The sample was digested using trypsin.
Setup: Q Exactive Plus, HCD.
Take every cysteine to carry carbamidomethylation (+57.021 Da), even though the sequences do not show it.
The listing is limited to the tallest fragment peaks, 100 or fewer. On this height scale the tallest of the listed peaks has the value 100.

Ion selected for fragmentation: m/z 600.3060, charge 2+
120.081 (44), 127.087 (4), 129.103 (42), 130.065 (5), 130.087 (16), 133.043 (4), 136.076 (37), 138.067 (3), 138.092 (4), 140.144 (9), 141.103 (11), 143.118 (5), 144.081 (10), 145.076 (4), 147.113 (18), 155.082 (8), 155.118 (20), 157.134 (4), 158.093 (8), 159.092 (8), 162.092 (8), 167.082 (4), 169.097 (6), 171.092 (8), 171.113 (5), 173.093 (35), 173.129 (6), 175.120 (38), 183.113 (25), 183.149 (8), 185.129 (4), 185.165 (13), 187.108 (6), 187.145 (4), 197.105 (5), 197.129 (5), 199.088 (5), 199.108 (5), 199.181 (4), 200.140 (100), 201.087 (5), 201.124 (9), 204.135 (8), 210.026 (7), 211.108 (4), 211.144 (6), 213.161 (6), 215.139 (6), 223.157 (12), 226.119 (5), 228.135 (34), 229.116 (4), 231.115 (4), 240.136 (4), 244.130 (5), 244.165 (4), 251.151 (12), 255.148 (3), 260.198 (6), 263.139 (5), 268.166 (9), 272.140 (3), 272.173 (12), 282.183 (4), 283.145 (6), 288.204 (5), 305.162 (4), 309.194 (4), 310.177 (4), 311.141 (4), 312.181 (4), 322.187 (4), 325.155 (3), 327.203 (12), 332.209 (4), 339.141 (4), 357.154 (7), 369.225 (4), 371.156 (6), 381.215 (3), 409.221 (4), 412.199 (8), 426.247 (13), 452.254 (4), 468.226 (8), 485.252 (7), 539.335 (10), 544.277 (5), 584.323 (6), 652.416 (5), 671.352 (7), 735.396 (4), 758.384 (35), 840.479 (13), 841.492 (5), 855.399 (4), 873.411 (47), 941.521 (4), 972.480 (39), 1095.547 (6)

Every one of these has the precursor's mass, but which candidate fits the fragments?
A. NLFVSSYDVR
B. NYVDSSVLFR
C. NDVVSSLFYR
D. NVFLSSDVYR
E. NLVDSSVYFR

The peptide is NLVDSSVYFR (E). How many b and y ions does each candidate match? 3 for A, 2 for B, 2 for C, 1 for D and 10 for E.

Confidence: 0.99
Fragment ions:
y1 +R	175.120
y2 +F	322.187
y3 +Y	485.252
y4 +V	584.323
y5 +S	671.352
y6 +S	758.384
y7 +D	873.411
y8 +V	972.480
b2 +NL	228.135
b3 +V	327.203
y1-NH3	158.093
y2-NH3	305.162
y3-NH3	468.226
y7-H2O	855.399
b2-NH3	211.108
b3-H2O	309.194
b3-NH3	310.177
a2	200.140
int SV-H2O	169.097
int LV-CO	185.165
int SV	187.108
int LV	213.161
int VY	263.139
int YF-CO	283.145
int YF	311.141
imm(F)	120.081
imm(Y)	136.076